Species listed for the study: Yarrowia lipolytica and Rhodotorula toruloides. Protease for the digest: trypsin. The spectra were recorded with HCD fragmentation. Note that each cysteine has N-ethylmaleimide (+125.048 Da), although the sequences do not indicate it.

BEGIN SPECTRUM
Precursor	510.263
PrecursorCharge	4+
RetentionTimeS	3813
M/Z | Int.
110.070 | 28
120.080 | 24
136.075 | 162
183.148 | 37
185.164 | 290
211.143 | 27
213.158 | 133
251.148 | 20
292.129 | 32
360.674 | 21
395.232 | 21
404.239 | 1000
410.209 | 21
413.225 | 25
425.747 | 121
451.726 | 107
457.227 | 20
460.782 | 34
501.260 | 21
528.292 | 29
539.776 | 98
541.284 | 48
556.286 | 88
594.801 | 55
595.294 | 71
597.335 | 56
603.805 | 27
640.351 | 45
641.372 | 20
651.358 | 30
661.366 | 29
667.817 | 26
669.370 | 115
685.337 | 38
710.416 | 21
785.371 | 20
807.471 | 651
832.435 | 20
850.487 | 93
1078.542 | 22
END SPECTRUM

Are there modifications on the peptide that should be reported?
Negative.

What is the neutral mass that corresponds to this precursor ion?
Using (m/z − 1.00728) × 4, the mass is 2037.023 Da.

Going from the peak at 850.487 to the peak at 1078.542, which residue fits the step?
Peak-to-peak difference 228.055; matches cysteine (C) with N-ethylmaleimide, residue mass 228.057.

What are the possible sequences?
1. LHTGFIYQCPLVQHTR (0.99)

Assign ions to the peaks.
136.08 [immonium Y], 425.75 [y7++], 669.37 [b6], 539.78 [y8++], 850.49 [y7], 556.29 [b5], 595.29 [y9-NH3++], 594.80 [y9-H2O++], 541.28 [y4], 640.35 [y5], 685.34 [y10++], 651.36 [b6-H2O], 528.29 [a5], 110.07 [immonium H], 603.81 [y9++], 413.23 [y3], 120.08 [immonium F], 1078.54 [y8], 251.15 [b2], 641.37 [a6], 457.23 [y10+++], 832.44 [b7]

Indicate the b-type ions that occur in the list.
b2, b5, b6 and b7.

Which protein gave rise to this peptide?
Nop domain-containing protein (AAT19DRAFT_10163, A0A2S9ZZW9, Rhodotorula toruloides), residues 317 to 332 (other genes whose proteins hold it: 2).

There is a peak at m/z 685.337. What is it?
m/z 685.337 corresponds to y10++, i.e. the last 10 residues (YQCPLVQHTR), charge 2+.

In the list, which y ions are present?
y3, y4, y5, y7, y8, y9 and y10.